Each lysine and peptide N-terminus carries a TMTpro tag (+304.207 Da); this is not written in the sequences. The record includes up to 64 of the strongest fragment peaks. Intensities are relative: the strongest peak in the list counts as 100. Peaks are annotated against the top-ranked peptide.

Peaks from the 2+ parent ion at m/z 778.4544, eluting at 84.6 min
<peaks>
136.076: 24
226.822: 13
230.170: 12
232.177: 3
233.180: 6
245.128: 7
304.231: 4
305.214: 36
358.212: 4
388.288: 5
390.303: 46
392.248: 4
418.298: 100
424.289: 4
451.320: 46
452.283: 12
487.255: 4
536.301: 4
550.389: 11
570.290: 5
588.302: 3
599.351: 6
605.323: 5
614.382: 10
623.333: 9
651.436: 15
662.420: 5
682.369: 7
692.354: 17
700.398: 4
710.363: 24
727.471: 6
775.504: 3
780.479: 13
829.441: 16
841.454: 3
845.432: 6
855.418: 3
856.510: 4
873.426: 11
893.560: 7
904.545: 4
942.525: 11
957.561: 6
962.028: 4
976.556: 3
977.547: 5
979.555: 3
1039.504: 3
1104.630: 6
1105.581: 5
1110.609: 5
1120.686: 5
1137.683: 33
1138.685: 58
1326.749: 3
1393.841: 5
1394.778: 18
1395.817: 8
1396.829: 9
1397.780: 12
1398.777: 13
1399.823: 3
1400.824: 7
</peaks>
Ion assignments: 451.320 (y1) | 614.382 (y2) | 727.471 (y3) | 856.510 (y4) | 957.561 (y5) | 1104.630 (y6) | 452.283 (b1) | 599.351 (b2) | 700.398 (b3) | 829.441 (b4) | 942.525 (b5) | 1105.581 (b6) | 424.289 (a1) | 136.076 (immonium Y) | 305.214 (cleaved tag)
ID: FFTELYK
Estimated confidence: very high
Alternatives: none close
Error: -0.0 ppm | Cleavages seen: 6 of 6 | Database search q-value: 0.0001 | Measured neutral mass: 1554.894 Da | Stretches of unproven order: none
Apparently also in the isolation window: IPFIETVK (2+, m/z 777.99): 550.389 (y2) | 651.436 (y3) | 662.420 (b3) | 775.504 (b4) | 780.479 (y4) | 893.560 (y5) | 904.545 (b5) | 1137.683 (y7)

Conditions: Digest: trypsin. Which instrument? Orbitrap Fusion Lumos.